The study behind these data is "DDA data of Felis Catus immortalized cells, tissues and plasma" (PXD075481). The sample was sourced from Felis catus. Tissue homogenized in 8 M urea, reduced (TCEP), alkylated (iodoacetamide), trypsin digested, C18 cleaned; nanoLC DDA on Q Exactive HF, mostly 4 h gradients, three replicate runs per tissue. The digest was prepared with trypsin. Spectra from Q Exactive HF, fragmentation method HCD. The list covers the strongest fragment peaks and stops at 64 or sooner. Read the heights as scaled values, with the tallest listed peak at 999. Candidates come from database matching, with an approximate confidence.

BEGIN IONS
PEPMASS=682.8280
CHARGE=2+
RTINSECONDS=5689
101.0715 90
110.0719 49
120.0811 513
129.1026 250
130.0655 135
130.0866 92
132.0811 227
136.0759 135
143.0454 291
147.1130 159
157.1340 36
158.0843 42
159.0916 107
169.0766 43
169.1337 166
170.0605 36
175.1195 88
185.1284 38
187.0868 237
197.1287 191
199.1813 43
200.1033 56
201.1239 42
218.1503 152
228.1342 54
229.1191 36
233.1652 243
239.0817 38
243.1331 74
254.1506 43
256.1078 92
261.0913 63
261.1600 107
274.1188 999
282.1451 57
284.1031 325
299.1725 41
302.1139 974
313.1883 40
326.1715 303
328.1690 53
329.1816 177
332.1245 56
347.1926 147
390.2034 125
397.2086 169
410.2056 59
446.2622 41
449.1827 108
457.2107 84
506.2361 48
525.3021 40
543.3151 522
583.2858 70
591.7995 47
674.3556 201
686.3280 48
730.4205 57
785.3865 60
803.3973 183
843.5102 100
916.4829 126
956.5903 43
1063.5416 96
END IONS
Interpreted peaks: 147.1130 y1 +K, 218.1503 y2 +A, 347.1926 y3 +E, 446.2622 y4 +V, 543.3151 y5 +P, 674.3556 y6 +M, 803.3973 y7 +E, 916.4829 y8 +I, 1063.5416 y9 +F, 302.1139 b2 +DW, 449.1827 b3 +F, 129.1026 y1-H2O, 130.0866 y1-NH3, 201.1239 y2-NH3, 329.1816 y3-H2O, 525.3021 y5-H2O, 785.3865 y7-H2O, 284.1031 b2-H2O, 274.1188 a2, 169.1337 PV-CO internal, 197.1287 PV internal, 229.1191 VE internal, 233.1652 FI-CO internal, 243.1331 IE internal, 261.0913 EM internal, 261.1600 FI internal, 326.1715 PVE internal, 328.1690 MPV internal, 390.2034 FIE internal, 397.2086 PVEA internal, 457.2107 EMPV internal, 120.0811 imm. F, 159.0916 imm. W
Interpretation: DWFIEMPVEAK
Reliability: high
Mods: none; Chemical formula: C64H93N13O18S; Calculated monoisotopic mass: 1363.6482 Da; Mass error: -5.0 ppm; Intensity explained: 74%; Bonds covered: 9 of 10; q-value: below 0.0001; Species: Felis catus; Order not fixed by the main ion series: D1-W2